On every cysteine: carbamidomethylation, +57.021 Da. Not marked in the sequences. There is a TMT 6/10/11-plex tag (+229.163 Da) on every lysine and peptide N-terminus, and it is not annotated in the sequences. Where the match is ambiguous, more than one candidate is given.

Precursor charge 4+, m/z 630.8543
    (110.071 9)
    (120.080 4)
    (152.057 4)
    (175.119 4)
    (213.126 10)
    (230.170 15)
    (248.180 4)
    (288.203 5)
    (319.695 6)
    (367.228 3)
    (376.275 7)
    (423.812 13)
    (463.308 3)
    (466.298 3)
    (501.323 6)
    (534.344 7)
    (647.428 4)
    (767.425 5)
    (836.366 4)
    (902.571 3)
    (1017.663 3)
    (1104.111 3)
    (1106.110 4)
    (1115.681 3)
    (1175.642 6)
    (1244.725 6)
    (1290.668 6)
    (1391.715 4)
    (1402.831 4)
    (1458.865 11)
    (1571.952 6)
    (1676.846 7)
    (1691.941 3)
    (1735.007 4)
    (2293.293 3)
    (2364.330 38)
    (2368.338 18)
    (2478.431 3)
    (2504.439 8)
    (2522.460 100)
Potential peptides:
1) TDM(ox)DQIITSKEHLASK (prob. 0.90)
Molecular formula: C100[13C]12H189N24[15N]3O35S
Calculated mass: 2519.3874 Da
Bond coverage: 7 of 15
Protein: Protein Niban 2 (NIBAN2, Q96TA1)
Protein positions: 307-322
Protein's organism: Homo sapiens
Observed mass: 2519.388 Da
Fragment annotation:
230.170 → whole tag
1458.865 → y9
110.071 → immonium H
534.344 → y3
376.275 → y1
1571.952 → y10
647.428 → y4
836.366 → b5
463.308 → y2

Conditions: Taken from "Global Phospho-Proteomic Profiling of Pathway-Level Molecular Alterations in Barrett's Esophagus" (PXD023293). The material is from Homo sapiens. Sample details: material: esophageal biopsy; multiplexed: Barrett's esophagus, paired adjacent normal and non-Barrett's control biopsies. The digestion used trypsin. The mass spectrometer was Q Exactive HF-X. The software merged each recognised isotope cluster into one peak at charge 1.